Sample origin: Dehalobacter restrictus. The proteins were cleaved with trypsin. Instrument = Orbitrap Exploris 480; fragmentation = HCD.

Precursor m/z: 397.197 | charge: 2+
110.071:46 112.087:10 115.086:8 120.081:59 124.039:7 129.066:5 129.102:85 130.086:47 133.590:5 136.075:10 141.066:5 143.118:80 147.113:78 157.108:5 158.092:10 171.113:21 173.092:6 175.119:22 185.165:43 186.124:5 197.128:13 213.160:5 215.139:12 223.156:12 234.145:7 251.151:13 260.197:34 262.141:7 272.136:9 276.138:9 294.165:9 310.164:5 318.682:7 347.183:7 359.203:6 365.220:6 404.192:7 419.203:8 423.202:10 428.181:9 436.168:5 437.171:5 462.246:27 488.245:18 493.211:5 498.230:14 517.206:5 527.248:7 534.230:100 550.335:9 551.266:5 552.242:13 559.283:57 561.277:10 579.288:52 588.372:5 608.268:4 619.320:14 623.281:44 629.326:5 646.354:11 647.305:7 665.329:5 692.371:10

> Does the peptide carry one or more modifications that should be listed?
Yes, modified as follows: oxidation on M5.

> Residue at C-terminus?
R (arginine).

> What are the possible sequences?
GLAEM(ox)TR (0.95)

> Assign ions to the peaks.
y_1 (175.119); y_3 (423.202); y_4 (552.242); y_5 (623.281); b_2 (171.113); y_1-H2O (157.108); y_1-NH3 (158.092); y_3-CH4SO (359.203); y_4-CH4SO (488.245); y_4-H2O (534.230); y_5-CH4SO (559.283); a_2 (143.118); immonium R-NH3 (112.087)